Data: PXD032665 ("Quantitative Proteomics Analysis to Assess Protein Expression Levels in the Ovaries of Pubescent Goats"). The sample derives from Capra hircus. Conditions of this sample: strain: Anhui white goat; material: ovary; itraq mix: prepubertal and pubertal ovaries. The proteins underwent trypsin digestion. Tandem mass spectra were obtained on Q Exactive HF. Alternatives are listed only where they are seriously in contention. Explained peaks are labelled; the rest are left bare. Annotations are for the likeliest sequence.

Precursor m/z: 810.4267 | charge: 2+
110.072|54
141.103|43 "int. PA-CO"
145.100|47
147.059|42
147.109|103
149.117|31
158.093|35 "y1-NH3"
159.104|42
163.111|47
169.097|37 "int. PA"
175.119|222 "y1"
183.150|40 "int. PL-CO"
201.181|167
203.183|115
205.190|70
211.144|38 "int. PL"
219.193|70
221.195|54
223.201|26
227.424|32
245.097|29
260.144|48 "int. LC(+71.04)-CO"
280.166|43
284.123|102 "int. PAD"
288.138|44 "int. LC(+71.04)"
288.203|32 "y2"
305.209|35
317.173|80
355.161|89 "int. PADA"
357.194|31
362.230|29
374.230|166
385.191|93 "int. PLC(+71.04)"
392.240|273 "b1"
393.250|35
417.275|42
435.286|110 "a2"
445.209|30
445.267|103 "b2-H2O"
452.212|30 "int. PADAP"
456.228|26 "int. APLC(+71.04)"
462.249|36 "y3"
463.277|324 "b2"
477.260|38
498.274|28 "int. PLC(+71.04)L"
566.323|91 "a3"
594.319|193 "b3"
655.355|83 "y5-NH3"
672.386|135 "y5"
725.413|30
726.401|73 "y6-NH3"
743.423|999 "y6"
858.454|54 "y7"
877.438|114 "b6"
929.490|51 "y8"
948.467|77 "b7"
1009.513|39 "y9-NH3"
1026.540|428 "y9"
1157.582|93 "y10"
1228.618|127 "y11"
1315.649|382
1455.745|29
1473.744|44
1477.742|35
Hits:
#1 (+304.21)-SAMPADAPLC(+71.04)LR - 0.90
PTMs: an iTRAQ 8-plex tag on the N-terminus and propionamide on C10 | Monoisotopic mass: 1618.8478 Da | Mass error: -5.5 ppm | Protein's organism: Capra hircus